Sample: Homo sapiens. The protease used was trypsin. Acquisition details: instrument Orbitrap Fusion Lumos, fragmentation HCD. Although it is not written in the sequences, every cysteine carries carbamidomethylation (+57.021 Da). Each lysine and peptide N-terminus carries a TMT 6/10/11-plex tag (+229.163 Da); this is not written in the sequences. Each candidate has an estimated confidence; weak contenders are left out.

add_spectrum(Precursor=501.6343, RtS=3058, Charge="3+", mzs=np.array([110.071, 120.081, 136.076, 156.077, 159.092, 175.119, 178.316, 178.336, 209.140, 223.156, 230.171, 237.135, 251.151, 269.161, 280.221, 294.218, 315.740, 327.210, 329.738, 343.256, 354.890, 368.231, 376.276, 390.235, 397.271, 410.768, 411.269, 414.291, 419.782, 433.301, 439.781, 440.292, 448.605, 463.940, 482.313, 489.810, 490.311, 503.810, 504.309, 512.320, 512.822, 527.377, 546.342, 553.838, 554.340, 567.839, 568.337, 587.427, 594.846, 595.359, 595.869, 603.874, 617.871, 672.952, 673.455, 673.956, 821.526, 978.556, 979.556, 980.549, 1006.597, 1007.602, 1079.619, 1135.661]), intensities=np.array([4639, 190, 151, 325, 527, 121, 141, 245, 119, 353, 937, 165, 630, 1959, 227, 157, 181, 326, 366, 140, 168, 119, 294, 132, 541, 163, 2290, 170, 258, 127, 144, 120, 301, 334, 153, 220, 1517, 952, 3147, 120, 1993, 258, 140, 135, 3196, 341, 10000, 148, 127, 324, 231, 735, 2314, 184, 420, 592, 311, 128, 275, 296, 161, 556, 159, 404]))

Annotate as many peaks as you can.
y2+ = 269.161, y3+ = 368.231, b1+ = 587.427, b1++ = 294.218, b2++ = 329.738, b3+ = 821.526, b3++ = 411.269, b4+ = 1007.602, b4++ = 504.309, b5+ = 1135.661, b5++ = 568.337, b6++ = 617.871, y2-H2O+ = 251.151, internal-VH-CO = 209.140, internal-VH = 237.135, imm(H) = 110.071, imm(Y) = 136.076, imm(W) = 159.092, intact tag = 230.171

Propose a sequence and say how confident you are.
KAYWQVHL
Chance of being right: 0.98
Alternatives: none

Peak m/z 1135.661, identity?
It is b5+ at m/z 1135.661: the first 5 residues (KAYWQ), charge 1+.

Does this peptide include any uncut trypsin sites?
The missed-cleavage count is 1, with no cut after K1.

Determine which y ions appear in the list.
y2 and y3.